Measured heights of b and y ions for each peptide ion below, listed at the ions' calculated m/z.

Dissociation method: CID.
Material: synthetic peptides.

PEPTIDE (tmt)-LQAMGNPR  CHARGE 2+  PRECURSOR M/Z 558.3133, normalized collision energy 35
175.1190	10	y1
272.1717	18	y2
343.2543	41	b1
386.2146	4	y3
387.1898	2	y7^2
443.2361	18	y4
471.3128	38	b2
542.3500	40	b3
574.2766	18	y5
645.3137	35	y6
673.3904	34	b4
730.4119	23	b5
773.3723	75	y7
844.4548	100	b6
941.5076	10	b7

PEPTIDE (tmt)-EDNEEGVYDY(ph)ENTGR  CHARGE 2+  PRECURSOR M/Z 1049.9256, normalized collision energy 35
333.1881	2	y3
359.2128	10	b1
447.2310	10	y4
474.2397	55	b2
576.2736	3	y5
588.2827	15	b3
717.3253	28	b4
819.3033	95	y6
846.3679	58	b5
903.3893	22	b6
934.3302	19	y7
1002.4578	62	b7
1097.3936	39	y8
1165.5211	22	b8
1196.4619	8	y9
1253.4834	58	y10
1280.5480	100	b9
1382.5260	6	y11
1511.5686	3	y12
1523.5776	5	b10
1625.6116	36	y13
1652.6202	11	b11
1740.6384	6	y14
1766.6632	3	b12
1867.7108	1	b13
1924.7323	4	b14

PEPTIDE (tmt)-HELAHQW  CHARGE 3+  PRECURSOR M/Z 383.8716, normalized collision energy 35
184.1182	7	b1^2
205.0972	17	y1
235.6110	1	y3^2
248.6395	17	b2^2
271.1295	2	y4^2
305.1815	19	b3^2
327.6715	4	y5^2
333.1557	18	y2
340.7001	10	b4^2
367.2291	68	b1
409.2296	90	b5^2
470.2146	6	y3
473.2588	100	b6^2
496.2717	13	b2
541.2518	19	y4
609.3558	3	b3
654.3358	8	y5
680.3929	16	b4
783.3784	1	y6
817.4518	2	b5

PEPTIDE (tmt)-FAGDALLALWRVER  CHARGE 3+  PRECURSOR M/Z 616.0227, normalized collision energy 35
175.1190	3	y1
377.2386	4	b1
403.2299	7	y3
429.7509	1	y6^2
448.2757	3	b2
465.2694	2	y7^2
505.2972	3	b3
521.8115	2	y8^2
559.3311	2	y4
620.3242	13	b4
671.3855	1	y11^2
691.3613	18	b5
699.8962	5	y12^2
722.4191	10	b11^2
735.4148	12	y13^2
745.4104	3	y5
771.9533	7	b12^2
804.4453	23	b6
836.4746	100	b13^2
858.4944	2	y6
917.5294	4	b7
929.5316	2	y7
988.5665	5	b8
1101.6505	2	b9

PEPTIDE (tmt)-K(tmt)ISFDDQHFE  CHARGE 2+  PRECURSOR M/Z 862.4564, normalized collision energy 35
295.1288	1	y2
432.1878	10	y3
525.3234	18	b5^2
560.2463	7	y4
582.8369	48	b6^2
587.4281	14	b1
646.8661	40	b7^2
675.2733	15	y5
700.5121	14	b2
715.3956	100	b8^2
787.5442	5	b3
788.9298	80	b9^2
790.3002	6	y6
934.6126	3	b4
937.3687	2	y7
1024.4006	8	y8
1049.6395	38	b5
1137.4847	8	y9
1164.6665	71	b6
1292.7251	34	b7

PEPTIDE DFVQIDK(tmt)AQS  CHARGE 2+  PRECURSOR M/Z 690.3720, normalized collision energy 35
234.1084	3	y2
263.1026	3	b2
305.1456	1	y3
362.1711	5	b3
389.2188	1	y5^2
490.2296	6	b4
509.7902	7	y7^2
538.3029	8	b7^2
559.3243	11	y8^2
573.8215	19	b8^2
603.3137	12	b5
632.8586	2	y9^2
637.8508	100	b9^2
662.4034	26	y4
718.3406	3	b6
777.4304	23	y5
890.5145	10	y6
1018.5731	6	y7
1075.5985	10	b7
1146.6356	14	b8